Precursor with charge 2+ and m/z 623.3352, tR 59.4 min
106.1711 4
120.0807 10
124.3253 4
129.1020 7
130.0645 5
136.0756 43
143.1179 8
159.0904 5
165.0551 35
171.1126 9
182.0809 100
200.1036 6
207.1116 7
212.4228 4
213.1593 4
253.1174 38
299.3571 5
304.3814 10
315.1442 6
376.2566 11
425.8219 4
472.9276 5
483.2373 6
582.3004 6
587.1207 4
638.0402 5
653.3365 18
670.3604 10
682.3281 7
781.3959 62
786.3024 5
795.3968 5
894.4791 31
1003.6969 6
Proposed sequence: VPAAGWAQIVAY (very high)
PTMs: none
Chemical formula: C60H88N14O15
Backbone bonds with an ion: 6 of 11
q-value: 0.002
Measured neutral mass: 1244.656 Da
Peak annotations:
182.0809	y1
253.1174	y2
582.3004	b6
653.3365	b7
781.3959	b8
894.4791	b9
143.1179	VA-CO internal
171.1126	VA internal
200.1036	AQ internal
213.1593	IV internal
315.1442	AGW internal
136.0756	imm(Y)
159.0904	imm(W)

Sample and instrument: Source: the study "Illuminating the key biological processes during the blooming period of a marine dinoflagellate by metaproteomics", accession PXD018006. The sample under study is from Prorocentrum donghaiense. Metaproteomic comparison of field-collected cells of the bloom-forming marine dinoflagellate Prorocentrum donghaiense at non-bloom, mid-bloom and late-bloom stages, asking how high biomass growth is sustained under low CO2 and inorganic nutrients. The deposited runs appear to be high-pH fractions of peptide samples. Sample conditions: material: cells (field phytoplankton); setting: coastal sea, dinoflagellate bloom area; extract: tryptic peptides, high-pH reversed-phase fraction. Peptides were generated by digestion with trypsin. Fragmentation by HCD; spectra measured on Q Exactive HF.